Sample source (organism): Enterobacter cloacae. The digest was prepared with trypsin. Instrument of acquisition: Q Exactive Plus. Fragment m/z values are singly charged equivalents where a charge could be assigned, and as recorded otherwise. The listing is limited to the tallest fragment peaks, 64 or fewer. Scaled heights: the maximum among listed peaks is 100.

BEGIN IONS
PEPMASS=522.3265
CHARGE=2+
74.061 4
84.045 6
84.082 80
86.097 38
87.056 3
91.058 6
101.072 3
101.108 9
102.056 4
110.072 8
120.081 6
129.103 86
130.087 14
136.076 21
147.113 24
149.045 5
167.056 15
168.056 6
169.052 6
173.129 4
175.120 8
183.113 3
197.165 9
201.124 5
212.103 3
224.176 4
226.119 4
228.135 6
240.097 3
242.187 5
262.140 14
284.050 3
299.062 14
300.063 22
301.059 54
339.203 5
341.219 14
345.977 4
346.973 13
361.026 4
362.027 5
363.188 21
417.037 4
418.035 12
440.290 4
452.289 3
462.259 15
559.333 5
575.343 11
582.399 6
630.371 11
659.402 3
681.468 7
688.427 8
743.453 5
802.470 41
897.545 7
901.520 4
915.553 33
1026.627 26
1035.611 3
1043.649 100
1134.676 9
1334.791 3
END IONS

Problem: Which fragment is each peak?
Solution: 1043.649 (parent+); 129.103 (y1-H2O+); 84.082 (immonium K-NH3); 802.470 (y7+); 86.097 (immonium L/I); 915.553 (y8+); 147.113 (y1+); 363.188 (y3+); 462.259 (y4+); 341.219 (LNL internal); 130.087 (y1-NH3+); 262.140 (y2+); 575.343 (y5+); 101.108 (a1+); 688.427 (y6+); 897.545 (b8+); 681.468 (b6+); 582.399 (b5+); 339.203 (b3-NH3+); 242.187 (b2+); 74.061 (immonium T); 440.290 (NLLV internal); 224.176 (b2-H2O+); 87.056 (immonium N); 452.289 (b4-NH3+)

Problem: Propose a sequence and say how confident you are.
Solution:
1. KLNLLVTDK, confident, 99%

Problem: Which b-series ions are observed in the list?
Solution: b2, b5, b6 and b8.

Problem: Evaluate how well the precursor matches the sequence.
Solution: Referenced to the computed m/z of 522.3266, the error is -0.2 ppm.

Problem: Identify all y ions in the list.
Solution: y1, y2, y3, y4, y5, y6, y7 and y8.

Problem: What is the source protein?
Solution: Glutamine--tRNA ligase (glnS, A0ABD0BRV9), residues 273 to 281; it is shared, with other genes numbering 1.